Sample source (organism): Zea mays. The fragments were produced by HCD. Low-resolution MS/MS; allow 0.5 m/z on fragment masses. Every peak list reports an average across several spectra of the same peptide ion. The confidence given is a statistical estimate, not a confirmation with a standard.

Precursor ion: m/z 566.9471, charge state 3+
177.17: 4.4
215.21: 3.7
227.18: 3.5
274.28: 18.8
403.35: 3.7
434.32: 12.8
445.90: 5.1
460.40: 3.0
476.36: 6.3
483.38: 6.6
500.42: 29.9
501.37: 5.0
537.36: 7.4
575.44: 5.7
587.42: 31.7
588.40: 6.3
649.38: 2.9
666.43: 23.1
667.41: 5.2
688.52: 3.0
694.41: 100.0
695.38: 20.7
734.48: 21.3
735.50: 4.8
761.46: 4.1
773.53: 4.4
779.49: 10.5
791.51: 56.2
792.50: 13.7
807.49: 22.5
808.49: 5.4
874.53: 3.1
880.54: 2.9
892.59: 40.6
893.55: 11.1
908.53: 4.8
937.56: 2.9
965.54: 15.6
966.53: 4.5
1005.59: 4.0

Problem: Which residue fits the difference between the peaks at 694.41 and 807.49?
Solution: Peak-to-peak difference 113.08; matches leucine or isoleucine (L/I), residue mass 113.08.

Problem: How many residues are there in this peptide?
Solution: The peptide has 15 residues.

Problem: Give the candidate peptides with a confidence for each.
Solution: RGGYMEITGFSPEVR, very high, 99%

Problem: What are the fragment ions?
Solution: 274.28 is y2, 403.35 is y3, 500.42 is y4, 587.42 is y5, 734.48 is y6, 791.51 is y7, 892.59 is y8, 1005.59 is y9, 434.32 is b4, 694.41 is b6, 807.49 is b7, 908.53 is b8, 965.54 is b9, 773.53 is y7-H2O, 874.53 is y8-H2O, 445.90 is b8-H2O++, 537.36 is a5, 666.43 is a6, 779.49 is a7, 501.37 is y4 M+1, 588.40 is y5 M+1, 695.38 is b6 M+1, 735.50 is y6 M+1, 792.50 is y7 M+1, 808.49 is b7 M+1, 893.55 is y8 M+1, 966.53 is b9 M+1